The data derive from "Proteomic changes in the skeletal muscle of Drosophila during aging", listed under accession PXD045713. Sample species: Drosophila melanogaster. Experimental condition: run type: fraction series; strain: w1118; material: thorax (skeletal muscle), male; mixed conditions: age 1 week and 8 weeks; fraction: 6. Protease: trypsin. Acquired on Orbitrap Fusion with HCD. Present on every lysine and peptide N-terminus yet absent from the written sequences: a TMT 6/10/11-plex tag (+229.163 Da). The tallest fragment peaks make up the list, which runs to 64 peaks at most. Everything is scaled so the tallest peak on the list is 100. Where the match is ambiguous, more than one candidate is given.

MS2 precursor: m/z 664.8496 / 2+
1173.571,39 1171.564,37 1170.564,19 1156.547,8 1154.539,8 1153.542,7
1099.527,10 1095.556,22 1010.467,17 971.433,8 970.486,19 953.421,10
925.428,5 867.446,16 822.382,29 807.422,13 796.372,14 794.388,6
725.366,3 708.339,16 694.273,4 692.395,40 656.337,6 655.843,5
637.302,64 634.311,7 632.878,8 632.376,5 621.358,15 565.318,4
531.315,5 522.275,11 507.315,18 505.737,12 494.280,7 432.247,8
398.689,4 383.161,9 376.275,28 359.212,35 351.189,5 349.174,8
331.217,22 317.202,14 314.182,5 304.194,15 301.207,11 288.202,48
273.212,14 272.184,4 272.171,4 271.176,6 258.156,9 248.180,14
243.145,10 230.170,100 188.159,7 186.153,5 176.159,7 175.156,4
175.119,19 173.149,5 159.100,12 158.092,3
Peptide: EYDANMK
Reliability: confident
Modifications: only the fixed ones; Chemical formula: C52[13C]8H95N11[15N]2O18S; Theoretical neutral mass: 1327.6848 Da; Error: -0.1 ppm; Explained intensity: 47%; Source protein: Muscle-specific protein 300 kDa (Msp300, M9MRD1); Measured neutral mass: 1327.685 Da
Peak assignments: [(230.170, "whole tag"), (331.217, "a1"), (359.212, "b1"), (376.275, "y1"), (494.280, "a2"), (507.315, "y2"), (522.275, "b2"), (621.358, "y3"), (637.302, "b3"), (655.843, "p-H2O^2+"), (656.337, "p-NH3^2+"), (692.395, "y4"), (708.339, "b4"), (794.388, "a5"), (807.422, "y5"), (822.382, "b5"), (925.428, "a6"), (953.421, "b6"), (970.486, "y6")]